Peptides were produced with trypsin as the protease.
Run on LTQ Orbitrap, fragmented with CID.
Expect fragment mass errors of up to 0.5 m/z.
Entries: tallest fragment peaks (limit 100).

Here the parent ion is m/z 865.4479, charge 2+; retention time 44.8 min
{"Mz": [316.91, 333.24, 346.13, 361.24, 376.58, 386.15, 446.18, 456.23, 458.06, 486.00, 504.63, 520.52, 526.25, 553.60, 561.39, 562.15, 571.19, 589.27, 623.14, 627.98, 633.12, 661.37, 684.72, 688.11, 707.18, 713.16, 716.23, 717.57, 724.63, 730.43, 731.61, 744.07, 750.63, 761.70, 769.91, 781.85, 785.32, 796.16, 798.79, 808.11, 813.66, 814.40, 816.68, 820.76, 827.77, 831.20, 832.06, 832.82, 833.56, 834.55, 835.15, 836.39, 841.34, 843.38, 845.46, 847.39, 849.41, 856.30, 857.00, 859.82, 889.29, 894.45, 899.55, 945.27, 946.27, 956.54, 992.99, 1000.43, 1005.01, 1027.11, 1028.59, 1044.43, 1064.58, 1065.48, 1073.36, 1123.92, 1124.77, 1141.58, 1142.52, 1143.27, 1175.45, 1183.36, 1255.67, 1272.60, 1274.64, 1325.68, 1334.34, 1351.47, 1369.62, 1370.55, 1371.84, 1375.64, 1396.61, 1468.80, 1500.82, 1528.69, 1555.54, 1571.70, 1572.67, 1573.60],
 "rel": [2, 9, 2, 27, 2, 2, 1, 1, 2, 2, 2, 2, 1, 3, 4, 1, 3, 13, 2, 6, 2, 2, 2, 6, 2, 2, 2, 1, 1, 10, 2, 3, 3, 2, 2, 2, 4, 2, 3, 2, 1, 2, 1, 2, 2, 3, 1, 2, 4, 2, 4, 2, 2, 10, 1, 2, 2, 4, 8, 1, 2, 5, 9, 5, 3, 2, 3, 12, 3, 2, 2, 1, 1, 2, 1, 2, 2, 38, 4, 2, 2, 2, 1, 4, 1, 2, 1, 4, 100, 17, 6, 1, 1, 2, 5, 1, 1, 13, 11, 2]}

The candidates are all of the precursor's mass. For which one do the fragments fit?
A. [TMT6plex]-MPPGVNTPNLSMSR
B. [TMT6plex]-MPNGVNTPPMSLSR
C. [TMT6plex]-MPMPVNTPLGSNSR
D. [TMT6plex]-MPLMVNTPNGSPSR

Best fit: C
Matched ions (b and y): 8 for A, 6 for B, 19 for C and 10 for D.

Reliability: 99%
Fragment assignments: 333.24 is a1, 361.24 is b1, 458.06 is b2, 561.39 is a3, 589.27 is b3, 633.12 is y6, 730.43 is y7, 731.61 is y7 M+1, 785.32 is b5, 814.40 is y8-17, 899.55 is b6, 1000.43 is b7, 1141.58 is y11, 1142.52 is y11 M+1, 1272.60 is y12, 1369.62 is y13, 1370.55 is y13 M+1